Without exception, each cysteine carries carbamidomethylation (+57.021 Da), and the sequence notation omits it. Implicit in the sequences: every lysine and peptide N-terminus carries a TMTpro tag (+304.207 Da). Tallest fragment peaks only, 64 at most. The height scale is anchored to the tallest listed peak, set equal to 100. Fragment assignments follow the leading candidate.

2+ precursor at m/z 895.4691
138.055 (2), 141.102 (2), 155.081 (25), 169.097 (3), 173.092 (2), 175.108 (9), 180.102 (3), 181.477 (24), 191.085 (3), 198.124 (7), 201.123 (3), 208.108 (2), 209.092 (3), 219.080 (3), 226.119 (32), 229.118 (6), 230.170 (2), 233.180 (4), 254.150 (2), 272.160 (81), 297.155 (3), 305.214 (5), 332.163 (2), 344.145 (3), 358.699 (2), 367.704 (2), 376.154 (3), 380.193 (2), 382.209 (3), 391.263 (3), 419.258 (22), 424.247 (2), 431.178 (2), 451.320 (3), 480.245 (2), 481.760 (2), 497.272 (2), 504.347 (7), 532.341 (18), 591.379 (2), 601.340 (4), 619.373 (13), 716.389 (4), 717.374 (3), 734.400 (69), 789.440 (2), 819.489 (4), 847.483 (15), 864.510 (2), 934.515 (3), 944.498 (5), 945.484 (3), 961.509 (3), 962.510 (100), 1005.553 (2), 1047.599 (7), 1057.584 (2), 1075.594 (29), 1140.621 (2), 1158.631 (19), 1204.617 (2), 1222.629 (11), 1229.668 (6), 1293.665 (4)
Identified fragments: y2 (175.11); y3 (272.16); y5 (497.27); b1 (419.26); b2 (532.34); b3 (619.37); b4 (734.40); b5 (847.48); b6 (962.51); b7 (1075.59); b8 (1222.63); b9 (1293.67); y3-H2O (254.15); y4-H2O (382.21); y5-NH3 (480.25); b4-H2O (716.39); b4-NH3 (717.37); b6-H2O (944.50); b6-NH3 (945.48); b7-H2O (1057.58); b8-CH4SO (1158.63); b8-H2O (1204.62); b9-CH4SO (1229.67); a1 (391.26); a2 (504.35); a3 (591.38); a5 (819.49); a6 (934.52); a7 (1047.60); AP-CO internal (141.10); PG internal (155.08); AP internal (169.10); M(+15.99)A-CO internal (191.09); PQ-CO internal (198.12); LS internal (201.12); M(+15.99)A internal (219.08); PQ internal (226.12); DI internal (229.12); APQ internal (297.16); LM(+15.99)A internal (332.16); DID internal (344.15); DLM(+15.99) internal (376.15); PQPG internal (380.19); SDID internal (431.18); cleaved tag (305.21)
Possible identities:
1. NLSDIDLM(+15.99)APQPGV	almost certain, 99%
Formula: C71[13C]7H129N17[15N]2O26S | Calculated monoisotopic mass: 1788.9252 Da | Precursor mass error: -0.9 ppm | Cleavages seen: 11 of 13 | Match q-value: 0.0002

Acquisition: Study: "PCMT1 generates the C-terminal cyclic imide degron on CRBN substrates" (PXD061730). Species in the dataset: Homo sapiens and Mus musculus. Sample details: run type: fraction series; material: hippocampus; tmt channels: wild type and Crbn knockout mice (4 each); fraction: 4. The digesting enzyme was trypsin. Fragmentation: HCD; instrument: Orbitrap Eclipse.